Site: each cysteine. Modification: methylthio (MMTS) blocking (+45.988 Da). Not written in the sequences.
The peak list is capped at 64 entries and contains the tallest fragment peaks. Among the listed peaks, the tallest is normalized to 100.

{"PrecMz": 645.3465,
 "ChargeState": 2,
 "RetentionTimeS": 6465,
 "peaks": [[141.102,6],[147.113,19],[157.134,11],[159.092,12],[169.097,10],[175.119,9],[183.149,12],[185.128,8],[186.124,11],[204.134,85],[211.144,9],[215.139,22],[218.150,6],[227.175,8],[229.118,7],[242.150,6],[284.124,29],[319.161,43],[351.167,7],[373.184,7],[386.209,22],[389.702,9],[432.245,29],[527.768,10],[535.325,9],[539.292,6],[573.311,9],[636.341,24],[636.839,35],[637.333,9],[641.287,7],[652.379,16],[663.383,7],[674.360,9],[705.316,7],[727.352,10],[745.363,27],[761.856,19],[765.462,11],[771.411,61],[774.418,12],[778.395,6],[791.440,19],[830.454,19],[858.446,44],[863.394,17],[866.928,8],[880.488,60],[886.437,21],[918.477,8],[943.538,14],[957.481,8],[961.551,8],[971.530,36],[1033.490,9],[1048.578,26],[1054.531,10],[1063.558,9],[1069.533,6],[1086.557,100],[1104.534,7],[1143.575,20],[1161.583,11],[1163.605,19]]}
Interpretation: RATWETILDGK
Conf.: 99%
Mods: none | Matched intensity: 50% | Backbone bonds with an ion: 5 of 10 | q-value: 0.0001 | Protein's organism: Mus musculus | Measured neutral mass: 1288.678 Da | Residues whose order the peaks leave open: R1-T6
Assignments: y(1) at 147.113, y(2) at 204.134, y(3) at 319.161, y(4) at 432.245, b(6) at 745.363, b(6)++ at 373.184, b(7) at 858.446, b(8) at 971.530, b(9) at 1086.557, b(10) at 1143.575, y(2)-H2O at 186.124, b(6)-H2O at 727.352, b(9)-NH3 at 1069.533, a(7) at 830.454, a(8) at 943.538, parent-H2O++ at 636.341, int TI at 215.139, int IL at 227.175, int LD at 229.118, W immonium at 159.092, parent-H2O++ isotope at 636.839
Looks chimeric with: ELSGIQQGFLAK/2 at m/z 645.86, with y(2) at 218.150, y(5) at 535.325, y(6) at 663.383, y(7) at 791.440, y(9) at 961.551, y(10) at 1048.578

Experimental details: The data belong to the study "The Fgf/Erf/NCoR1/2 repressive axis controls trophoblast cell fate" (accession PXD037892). Organism(s): Mus musculus. Conditions of this sample: strain: TSGFP trophoblast stem cell line; material: trophoblast stem cells; genotype: Tbl1x-3xFlag overexpression; treatment: PD0325901; dose: 3 µM; extract: anti-FLAG co-immunoprecipitation of nuclear extract, on-bead digest; method: Orbitrap Fusion Lumos. enzyme=trypsin. Ions fragmented via HCD.